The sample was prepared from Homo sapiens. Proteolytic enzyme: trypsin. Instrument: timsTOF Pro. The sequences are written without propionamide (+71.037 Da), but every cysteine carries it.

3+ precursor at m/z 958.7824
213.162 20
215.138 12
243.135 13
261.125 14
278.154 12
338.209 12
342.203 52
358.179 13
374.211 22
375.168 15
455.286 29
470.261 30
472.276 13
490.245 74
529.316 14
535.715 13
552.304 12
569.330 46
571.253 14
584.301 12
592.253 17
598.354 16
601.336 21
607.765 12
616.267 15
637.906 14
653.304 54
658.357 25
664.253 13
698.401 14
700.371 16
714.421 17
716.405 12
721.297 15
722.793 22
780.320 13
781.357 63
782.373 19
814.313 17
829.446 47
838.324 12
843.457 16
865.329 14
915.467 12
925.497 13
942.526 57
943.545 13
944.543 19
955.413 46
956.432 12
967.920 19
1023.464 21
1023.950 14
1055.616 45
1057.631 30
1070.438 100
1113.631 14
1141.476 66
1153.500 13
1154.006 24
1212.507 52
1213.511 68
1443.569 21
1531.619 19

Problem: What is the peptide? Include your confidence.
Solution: VIEINPYLLGTMSGCAADCQYWER - 99%

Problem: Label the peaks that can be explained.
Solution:
mz,ion
213.16,b2
215.14,int IE-CO
243.14,int IE
261.13,int PY
342.20,b3
375.17,int NPY
455.29,b4
470.26,int IEIN
490.25,y3
535.72,y7++
552.30,b5-NH3
569.33,b5
653.30,y4
781.36,y5
829.45,b7
925.50,b8-NH3
942.53,b8
955.41,y6
1023.46,y17++
1055.62,b9
1070.44,y7
1141.48,y8
1153.50,y19++
1154.01,y19++ iso1
1212.51,y9
1213.51,y9 iso1
1443.57,y11